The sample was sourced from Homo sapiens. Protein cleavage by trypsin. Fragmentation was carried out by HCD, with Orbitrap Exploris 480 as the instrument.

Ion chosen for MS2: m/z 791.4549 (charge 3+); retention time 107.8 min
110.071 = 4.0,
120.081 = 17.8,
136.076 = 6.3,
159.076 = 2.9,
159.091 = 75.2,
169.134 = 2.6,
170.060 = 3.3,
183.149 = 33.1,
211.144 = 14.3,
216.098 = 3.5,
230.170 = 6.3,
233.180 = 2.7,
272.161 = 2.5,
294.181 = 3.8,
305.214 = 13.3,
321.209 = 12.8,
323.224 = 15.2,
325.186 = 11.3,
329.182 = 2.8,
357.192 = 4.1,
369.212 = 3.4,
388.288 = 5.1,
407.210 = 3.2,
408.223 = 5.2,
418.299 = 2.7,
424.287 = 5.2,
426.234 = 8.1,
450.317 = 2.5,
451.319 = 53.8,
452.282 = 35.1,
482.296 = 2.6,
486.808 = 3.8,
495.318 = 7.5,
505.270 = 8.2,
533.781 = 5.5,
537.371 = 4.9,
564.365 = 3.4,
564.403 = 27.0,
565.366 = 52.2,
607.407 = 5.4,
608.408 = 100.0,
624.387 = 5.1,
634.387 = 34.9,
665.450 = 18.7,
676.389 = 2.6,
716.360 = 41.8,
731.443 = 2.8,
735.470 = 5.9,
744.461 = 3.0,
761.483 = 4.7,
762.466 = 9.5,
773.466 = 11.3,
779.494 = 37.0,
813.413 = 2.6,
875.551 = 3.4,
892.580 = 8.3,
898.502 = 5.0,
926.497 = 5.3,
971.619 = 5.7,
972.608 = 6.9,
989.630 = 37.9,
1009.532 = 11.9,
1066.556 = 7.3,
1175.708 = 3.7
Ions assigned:
* 159.091 = imm(W)
* 451.319 = y1
* 565.366 = b2
* 716.360 = b3
* 989.630 = y6
* 779.494 = y4
* 452.282 = b1
* 183.149 = PL-CO internal
* 564.403 = y2
* 665.450 = y3
* 120.081 = imm(F)
* 211.144 = PL internal
* 305.214 = cleaved tag
* 1009.532 = b6-H2O
* 325.186 = PIN internal
* 762.466 = y4-NH3
* 892.580 = y5
* 426.234 = PINT internal
* 495.318 = y6^2
* 1066.556 = b7-H2O
* 972.608 = y6-NH3
* 971.619 = y6-H2O
* 926.497 = b5
* 424.287 = a1
* 898.502 = a5
* 537.371 = a2
* 761.483 = y4-H2O
* 357.192 = GLW internal
* 486.808 = y6-NH3^2
* 1175.708 = y7
* 216.098 = NT internal
* 369.212 = PLTG internal
* 875.551 = y5-NH3
* 159.076 = TG internal
* 329.182 = INT internal
* 813.413 = b4
* 482.296 = PLTGL internal
* 272.161 = LTG internal
ID: (+304.21)-FIC(+47.98)PLTGLWPINTLK(+304.21) [high]
Theoretical neutral mass: 2371.3471 Da
Backbone bonds with an ion: 12 of 14
Taxon: Homo sapiens